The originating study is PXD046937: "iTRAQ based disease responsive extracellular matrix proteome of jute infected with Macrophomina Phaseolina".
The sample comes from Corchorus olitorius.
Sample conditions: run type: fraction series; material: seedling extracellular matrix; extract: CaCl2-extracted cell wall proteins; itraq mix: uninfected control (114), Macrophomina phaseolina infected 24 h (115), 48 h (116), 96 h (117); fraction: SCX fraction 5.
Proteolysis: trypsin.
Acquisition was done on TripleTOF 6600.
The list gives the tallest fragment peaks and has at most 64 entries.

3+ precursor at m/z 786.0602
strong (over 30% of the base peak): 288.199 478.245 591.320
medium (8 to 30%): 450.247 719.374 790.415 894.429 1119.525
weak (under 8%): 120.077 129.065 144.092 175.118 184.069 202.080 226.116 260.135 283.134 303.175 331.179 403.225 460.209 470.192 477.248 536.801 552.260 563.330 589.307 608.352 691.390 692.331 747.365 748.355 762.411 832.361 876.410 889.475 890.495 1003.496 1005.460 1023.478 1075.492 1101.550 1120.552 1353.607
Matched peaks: 120.08 Imm-F, 175.12 y1, 184.07 int NS-H2O, 202.08 int NS, 226.12 int PQ, 260.14 b1, 288.20 y2, 303.18 a2, 331.18 b2, 403.23 y3, 450.25 a3, 460.21 b3-H2O, 478.25 b3, 563.33 a4, 589.31 y5, 591.32 b4, 691.39 a5, 719.37 b5, 747.37 y7, 762.41 a6, 790.42 b6, 876.41 y8-H2O, 889.48 b7, 894.43 y8, 1003.50 b8, 1005.46 y9-NH3, 1101.55 y10-H2O, 1119.53 y10, 1353.61 y12
Candidate sequences: {"[iTRAQ4plex]-DAFLQAVNSFPQFGTADDIR": "very high"}
Calculated mass: 2355.1617 Da
Precursor error: -1.2 ppm
Share of listed intensity explained: 93%
Cleavages seen: 15 of 19
Protein match: chitinase (COLO4_05343, A0A1R3KR90)
Residues: 56-75
Measured neutral mass: 2355.159 Da
Stretches of unproven order: S9-F10, P11-Q12, G14-T15, A16-D17